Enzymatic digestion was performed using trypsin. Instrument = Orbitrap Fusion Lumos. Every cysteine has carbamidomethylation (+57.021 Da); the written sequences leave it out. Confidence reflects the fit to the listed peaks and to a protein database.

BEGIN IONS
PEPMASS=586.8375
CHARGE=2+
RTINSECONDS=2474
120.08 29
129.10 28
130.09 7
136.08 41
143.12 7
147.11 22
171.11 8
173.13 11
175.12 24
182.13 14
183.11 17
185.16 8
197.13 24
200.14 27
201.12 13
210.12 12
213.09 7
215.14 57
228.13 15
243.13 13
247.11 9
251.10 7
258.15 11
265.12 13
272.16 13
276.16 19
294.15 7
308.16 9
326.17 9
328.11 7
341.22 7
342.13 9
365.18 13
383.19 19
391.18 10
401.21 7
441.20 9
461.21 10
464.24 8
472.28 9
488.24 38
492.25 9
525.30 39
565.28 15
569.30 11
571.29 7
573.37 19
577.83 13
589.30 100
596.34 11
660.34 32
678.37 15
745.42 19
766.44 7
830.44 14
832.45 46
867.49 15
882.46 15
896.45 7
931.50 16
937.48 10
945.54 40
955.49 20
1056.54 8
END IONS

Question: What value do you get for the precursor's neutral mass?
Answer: Evaluating 2 × (m/z − 1.00728) gives 1171.660 Da.

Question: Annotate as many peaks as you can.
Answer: {"175.12": "y1", "573.37": "y5", "745.42": "y7", "832.45": "y8", "945.54": "y9", "228.13": "b2", "341.22": "b3", "210.12": "b2-H2O", "200.14": "a2", "577.83": "precursor-H2O(2+)"}

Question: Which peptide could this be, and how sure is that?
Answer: {"QVLSGDSVVIR": "very strong"}

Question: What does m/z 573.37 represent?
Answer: m/z 573.37 is due to y5, that is, the last 5 residues (SVVIR), charge 1+.

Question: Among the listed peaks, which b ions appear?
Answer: b2 and b3.